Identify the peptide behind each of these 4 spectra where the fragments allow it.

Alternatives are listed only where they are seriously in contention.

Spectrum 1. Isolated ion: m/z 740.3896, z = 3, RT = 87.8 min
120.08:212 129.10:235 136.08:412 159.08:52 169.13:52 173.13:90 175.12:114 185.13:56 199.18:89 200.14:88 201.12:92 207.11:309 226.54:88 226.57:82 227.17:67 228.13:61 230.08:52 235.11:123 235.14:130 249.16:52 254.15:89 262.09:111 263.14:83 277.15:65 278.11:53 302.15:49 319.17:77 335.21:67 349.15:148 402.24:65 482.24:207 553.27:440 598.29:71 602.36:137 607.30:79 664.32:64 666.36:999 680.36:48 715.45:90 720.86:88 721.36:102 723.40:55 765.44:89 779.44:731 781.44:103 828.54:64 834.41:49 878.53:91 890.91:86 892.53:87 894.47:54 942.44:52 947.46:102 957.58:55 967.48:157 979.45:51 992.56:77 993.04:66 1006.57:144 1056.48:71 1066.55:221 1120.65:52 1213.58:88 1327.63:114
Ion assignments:
ion	m/z
immonium Y	136.08
b2	159.08
y1	175.12
internal LA	185.13
internal LI-CO	199.18
internal NL-CO	200.14
internal AY-CO	207.11
internal LI	227.17
internal NL	228.13
internal AY	235.11
b3-H2O	254.15
internal M(+15.99)N	262.09
y3-NH3	302.15
y3	319.17
y4	482.24
y5	553.27
b12-H2O++	598.29
b12++	607.30
b13++	664.32
y6	666.36
b14++	720.86
y7	779.44
b10	967.48
y9	1006.57
b11	1066.55
b12	1213.58
b13	1327.63
Interpretation: GTIGTIHATDVM(+15.99)NLILAYSGR
Certainty: 0.50
Lower-ranked matches: GTLGTIHATDVM(+15.99)NLILAYSGR (prob. 0.50)
The I/L forms fit the peaks equally well.
Precursor neutral mass: 2218.147 Da

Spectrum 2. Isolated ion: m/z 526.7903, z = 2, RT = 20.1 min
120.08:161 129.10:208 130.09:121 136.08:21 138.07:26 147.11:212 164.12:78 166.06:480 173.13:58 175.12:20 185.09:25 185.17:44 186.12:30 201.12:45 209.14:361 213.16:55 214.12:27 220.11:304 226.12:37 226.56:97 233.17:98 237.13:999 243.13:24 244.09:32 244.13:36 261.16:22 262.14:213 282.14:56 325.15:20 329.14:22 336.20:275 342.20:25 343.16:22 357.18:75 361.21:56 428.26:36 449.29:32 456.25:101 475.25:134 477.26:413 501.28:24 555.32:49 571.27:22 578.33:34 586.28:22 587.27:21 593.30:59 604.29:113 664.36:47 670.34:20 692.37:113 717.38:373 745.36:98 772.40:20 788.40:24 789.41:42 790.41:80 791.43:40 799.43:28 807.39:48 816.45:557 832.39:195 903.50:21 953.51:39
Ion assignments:
ion	m/z
y1-H2O	129.10
y1-NH3	130.09
y1	147.11
internal VI-CO	185.17
internal NV-CO	186.12
a2	209.14
internal VI	213.16
internal NV	214.12
b2	237.13
internal IE	243.13
internal EN	244.09
y2-H2O	244.13
y2	262.14
internal ENV-H2O	325.15
internal NVD	329.14
b3	336.20
internal VIE	342.20
internal ENV	343.16
internal IEN	357.18
y3	361.21
b4	449.29
internal VIEN	456.25
y4	475.25
y8++	477.26
b5	578.33
y5-H2O	586.28
y5-NH3	587.27
y5	604.29
b6	692.37
y6	717.38
y7	816.45
y8	953.51
Interpretation: VHVIENVDK
Certainty: 0.99
Lower-ranked matches: nothing close
Modified residues: none | Precursor error: -0.2 ppm | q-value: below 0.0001 | Protein: Probable 2,3-bisphosphoglycerate-independent phosphoglycerate mutase (apgM, H9UC07) | Location: 311-319 | Protein's organism: Fervidobacterium pennivorans | Precursor neutral mass: 1051.566 Da | Residues whose order the peaks leave open: none

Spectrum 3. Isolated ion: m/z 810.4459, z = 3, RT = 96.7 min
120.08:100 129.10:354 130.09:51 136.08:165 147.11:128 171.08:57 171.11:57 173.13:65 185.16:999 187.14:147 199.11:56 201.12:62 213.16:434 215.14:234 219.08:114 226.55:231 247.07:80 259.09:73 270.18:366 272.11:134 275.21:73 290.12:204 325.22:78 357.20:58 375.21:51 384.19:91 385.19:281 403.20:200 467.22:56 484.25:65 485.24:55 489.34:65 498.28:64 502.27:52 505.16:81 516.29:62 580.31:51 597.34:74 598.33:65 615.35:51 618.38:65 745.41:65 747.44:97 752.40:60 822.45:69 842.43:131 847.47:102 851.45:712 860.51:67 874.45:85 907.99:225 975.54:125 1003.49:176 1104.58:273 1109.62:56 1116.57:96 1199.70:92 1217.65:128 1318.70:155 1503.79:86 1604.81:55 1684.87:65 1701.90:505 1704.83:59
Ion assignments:
ion	m/z
y1-H2O	129.10
y1-NH3	130.09
y1	147.11
internal PT-CO	171.11
a2	185.16
internal TI-CO	187.14
internal PT	199.11
b2	213.16
internal TI	215.14
b3	270.18
internal GMT-H2O	272.11
y2	275.21
internal GMT	290.12
internal PTGQ	384.19
internal GMTI	403.20
internal PTGQT	485.24
y4	489.34
b5	502.27
b6-H2O	597.34
b6	615.35
y5	618.38
y13++	752.40
y15++	851.45
y7	860.51
y16++	907.99
y8	975.54
y9	1104.58
y10	1217.65
y11	1318.70
y13	1503.79
y15-NH3	1684.87
y15	1701.90
Interpretation: LVGMTIIPTGQTIEDEIETLKK
Certainty: 0.99
Lower-ranked matches: nothing close
Modified residues: none | Precursor error: +1.0 ppm | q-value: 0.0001 | Protein: Probable 2,3-bisphosphoglycerate-independent phosphoglycerate mutase (apgM, H9UC07) | Location: 262-283 | Protein's organism: Fervidobacterium pennivorans | Precursor neutral mass: 2428.316 Da | Residues whose order the peaks leave open: L1-V2, M4-T5, P8-T9, G10-Q11, E16-I17, T19-L20

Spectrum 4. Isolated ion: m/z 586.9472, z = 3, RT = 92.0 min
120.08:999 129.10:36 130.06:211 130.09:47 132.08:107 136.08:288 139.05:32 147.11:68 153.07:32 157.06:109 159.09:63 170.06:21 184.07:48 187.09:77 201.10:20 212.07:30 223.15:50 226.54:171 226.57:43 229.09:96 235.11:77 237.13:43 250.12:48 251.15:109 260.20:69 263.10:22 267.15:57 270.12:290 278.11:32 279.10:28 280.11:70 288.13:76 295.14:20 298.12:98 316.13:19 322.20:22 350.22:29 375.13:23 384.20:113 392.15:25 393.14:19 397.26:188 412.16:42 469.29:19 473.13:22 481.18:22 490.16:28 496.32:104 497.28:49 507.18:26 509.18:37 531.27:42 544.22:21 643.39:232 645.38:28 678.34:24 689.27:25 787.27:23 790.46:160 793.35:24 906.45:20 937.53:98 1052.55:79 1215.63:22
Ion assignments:
ion	m/z
immonium F	120.08
y1-H2O	129.10
y1-NH3	130.09
immonium Y	136.08
y1	147.11
immonium W	159.09
internal NN-CO	201.10
internal HI-CO	223.15
internal NN	229.09
internal DF-CO	235.11
internal VH	237.13
internal NY-CO	250.12
internal HI	251.15
y2	260.20
internal DF	263.10
internal FF-CO	267.15
internal NY	278.11
internal YD	279.10
a2	288.13
internal FF	295.14
b2-H2O	298.12
b2	316.13
y5++	322.20
internal VHI	350.22
internal FVH	384.20
internal NNY	392.15
internal NYD	393.14
y3	397.26
b3-H2O	412.16
y4	496.32
internal NNYD	507.18
internal FFVH	531.27
b4	544.22
y5	643.39
b5-H2O	689.27
y6	790.46
y7	937.53
y8	1052.55
y9	1215.63
Interpretation: EWNNYDFFFVHIK
Certainty: 0.99
Lower-ranked matches: nothing close
Modified residues: none | Precursor error: -0.2 ppm | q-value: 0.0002 | Protein: Probable 2,3-bisphosphoglycerate-independent phosphoglycerate mutase (apgM, H9UC07) | Location: 284-296 | Protein's organism: Fervidobacterium pennivorans | Precursor neutral mass: 1757.820 Da | Residues whose order the peaks leave open: E1-W2

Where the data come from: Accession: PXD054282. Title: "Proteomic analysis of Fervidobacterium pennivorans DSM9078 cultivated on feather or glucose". Sample organism: Fervidobacterium pennivorans DSM 9078. The digesting enzyme was trypsin. The data come from Orbitrap Exploris 480.